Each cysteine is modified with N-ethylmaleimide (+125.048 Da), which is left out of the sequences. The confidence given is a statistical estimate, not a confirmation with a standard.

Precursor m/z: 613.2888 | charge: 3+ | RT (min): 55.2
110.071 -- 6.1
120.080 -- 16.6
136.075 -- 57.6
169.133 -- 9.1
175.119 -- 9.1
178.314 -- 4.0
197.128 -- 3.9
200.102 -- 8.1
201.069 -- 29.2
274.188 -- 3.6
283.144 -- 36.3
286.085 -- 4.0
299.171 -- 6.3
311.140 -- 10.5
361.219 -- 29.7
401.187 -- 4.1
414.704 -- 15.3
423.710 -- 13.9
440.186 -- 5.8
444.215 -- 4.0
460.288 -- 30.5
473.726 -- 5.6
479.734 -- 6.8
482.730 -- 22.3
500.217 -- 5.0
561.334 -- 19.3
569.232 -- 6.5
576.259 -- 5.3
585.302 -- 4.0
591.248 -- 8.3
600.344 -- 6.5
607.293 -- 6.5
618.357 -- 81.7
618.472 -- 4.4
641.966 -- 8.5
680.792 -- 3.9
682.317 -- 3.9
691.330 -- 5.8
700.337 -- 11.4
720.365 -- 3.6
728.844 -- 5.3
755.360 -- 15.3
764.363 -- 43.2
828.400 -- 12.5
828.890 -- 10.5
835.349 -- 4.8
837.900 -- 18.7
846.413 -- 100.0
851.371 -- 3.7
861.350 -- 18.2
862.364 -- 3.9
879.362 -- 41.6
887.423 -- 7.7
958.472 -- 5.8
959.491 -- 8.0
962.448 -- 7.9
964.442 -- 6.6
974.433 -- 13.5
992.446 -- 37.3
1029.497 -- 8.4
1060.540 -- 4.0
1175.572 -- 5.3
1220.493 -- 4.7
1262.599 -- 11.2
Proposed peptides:
- YFAGHSDTLCGTVSVR 0.99
Mods: only the fixed ones; Elemental formula: C80H120N22O26S; Bond coverage: 15 of 15; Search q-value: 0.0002; Observed mass: 1836.845 Da
Peak assignments: 110.071 -> imm(H); 120.080 -> imm(F); 136.075 -> imm(Y); 175.119 -> y1; 274.188 -> y2; 283.144 -> a2; 286.085 -> int. CG; 311.140 -> b2; 361.219 -> y3; 414.704 -> y7-H2O^2; 423.710 -> y7^2; 440.186 -> b8^2; 460.288 -> y4; 500.217 -> int. TLCG; 561.334 -> y5; 576.259 -> b5; 600.344 -> y6-H2O; 607.293 -> precursor-H2O^3; 618.357 -> y6; 680.792 -> b12-H2O^2; 691.330 -> y12-H2O^2; 700.337 -> y12^2; 728.844 -> y13^2; 755.360 -> y14-H2O^2; 764.363 -> y14^2; 828.400 -> y7-H2O; 828.890 -> y15-H2O^2; 837.900 -> y15^2; 846.413 -> y7; 851.371 -> a8; 861.350 -> b8-H2O; 879.362 -> b8; 959.491 -> y8; 974.433 -> b9-H2O; 992.446 -> b9; 1060.540 -> y9; 1175.572 -> y10; 1220.493 -> b10; 1262.599 -> y11

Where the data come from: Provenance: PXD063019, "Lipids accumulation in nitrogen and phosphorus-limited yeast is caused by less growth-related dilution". Organisms in this study: Yarrowia lipolytica and Rhodotorula toruloides. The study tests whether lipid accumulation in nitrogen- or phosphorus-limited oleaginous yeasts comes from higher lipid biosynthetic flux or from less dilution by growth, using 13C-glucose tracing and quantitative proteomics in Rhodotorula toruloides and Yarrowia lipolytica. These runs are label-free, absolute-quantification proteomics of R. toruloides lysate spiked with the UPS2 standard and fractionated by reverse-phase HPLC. Recorded for this sample: strain: IFO0880; material: cells; method: label-free data-dependent acquisition, Orbitrap Fusion Lumos. Proteins were digested with trypsin. For these spectra the fragmentation method was HCD.